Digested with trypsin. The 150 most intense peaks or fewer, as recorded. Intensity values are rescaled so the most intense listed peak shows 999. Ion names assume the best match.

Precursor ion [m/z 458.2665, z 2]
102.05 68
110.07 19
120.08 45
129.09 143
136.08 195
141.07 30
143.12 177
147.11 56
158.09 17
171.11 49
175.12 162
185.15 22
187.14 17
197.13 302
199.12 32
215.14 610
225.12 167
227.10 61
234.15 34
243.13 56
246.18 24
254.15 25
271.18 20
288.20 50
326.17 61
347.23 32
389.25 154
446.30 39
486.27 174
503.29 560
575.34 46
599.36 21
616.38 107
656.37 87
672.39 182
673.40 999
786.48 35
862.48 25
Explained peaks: 102.05 -> a1, 143.12 -> internal-LG-28, 158.09 -> y1-17, 171.11 -> internal-LG, 175.12 -> y1, 215.14 -> a2, 225.12 -> b2-18, 243.13 -> b2, 271.18 -> y2-17, 288.20 -> y2, 389.25 -> y3, 486.27 -> y4-17, 503.29 -> y4, 616.38 -> y5, 656.37 -> y6-17, 673.40 -> y6, 786.48 -> y7
Best hit: ELGLNTIR
Probability: 0.99
Mods: none
Calculated monoisotopic mass: 914.5185 Da
Backbone bonds with an ion: 7 of 7